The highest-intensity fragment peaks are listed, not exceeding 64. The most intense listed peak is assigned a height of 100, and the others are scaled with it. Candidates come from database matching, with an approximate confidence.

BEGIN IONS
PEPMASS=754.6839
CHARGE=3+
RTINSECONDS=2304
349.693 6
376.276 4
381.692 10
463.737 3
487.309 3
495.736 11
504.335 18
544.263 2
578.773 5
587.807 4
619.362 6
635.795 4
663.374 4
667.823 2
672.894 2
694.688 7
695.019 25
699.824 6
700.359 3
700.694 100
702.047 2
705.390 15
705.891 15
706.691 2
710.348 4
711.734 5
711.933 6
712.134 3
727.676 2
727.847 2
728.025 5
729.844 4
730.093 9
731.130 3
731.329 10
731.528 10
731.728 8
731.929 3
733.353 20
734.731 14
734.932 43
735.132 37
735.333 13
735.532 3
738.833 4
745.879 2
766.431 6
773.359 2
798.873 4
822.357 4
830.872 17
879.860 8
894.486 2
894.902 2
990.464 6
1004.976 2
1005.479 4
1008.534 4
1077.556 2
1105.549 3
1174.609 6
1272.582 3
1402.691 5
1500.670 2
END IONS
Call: [+229.1629]-RNM[+15.9949]DNNPS[+79.9663]NQFDQK[+229.1629] [99%]
Modifications: a TMT 6/10/11-plex tag on the N-terminus, oxidation on M3, phosphorylation on S8 and a TMT 6/10/11-plex tag on K14; Chemical formula: C84[13C]8H147N26[15N]2O34PS; Precursor error: -0.1 ppm; Explained intensity: 28%; Cleavages seen: 9 of 13; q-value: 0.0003; Protein: NOT family protein, putative (PF3D7_1417200, Q8ILS4); Protein positions: 2402-2415; Species: Plasmodium falciparum; Order not fixed by the main ion series: R1-D4
Peak identities: 733.353 -> parent-CH4SO+++, 504.335 -> y2, 830.872 -> b12-H3PO4++, 495.736 -> b6++, 381.692 -> b4++, 879.860 -> b12++, 766.431 -> y4, 619.362 -> y3, 990.464 -> b6, 1174.609 -> y8-H3PO4, 699.824 -> b10-H3PO4++, 1402.691 -> y10-H3PO4, 578.773 -> b8-H3PO4++, 1008.534 -> y6, 635.795 -> b9-H3PO4++, 587.807 -> y8-H3PO4++, 376.276 -> y1, 1272.582 -> y8, 487.309 -> y2-NH3, 1500.670 -> y10, 894.902 -> b13-H3PO4++, 773.359 -> b11-H3PO4++, 1077.556 -> y7-H3PO4, 894.486 -> y5, 544.263 -> b7++

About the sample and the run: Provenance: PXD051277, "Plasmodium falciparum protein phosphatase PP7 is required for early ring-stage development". The sample under study is from Plasmodium falciparum 3D7. Conditions of this sample: strain: 3D7 DiCre PP7-HA:loxP; material: schizonts (saponin-lysed parasite pellet); medium: RPMI 1640 with Albumax II in human erythrocytes; extract: SMOAC phosphopeptide enrichment, basic reversed-phase fractionation; tmt channels: vehicle (DMSO) vs rapamycin-induced PP7 disruption, 5 each; fraction: fraction 4. The protease used was trypsin. Fragmentation by CID; spectra measured on Orbitrap Eclipse.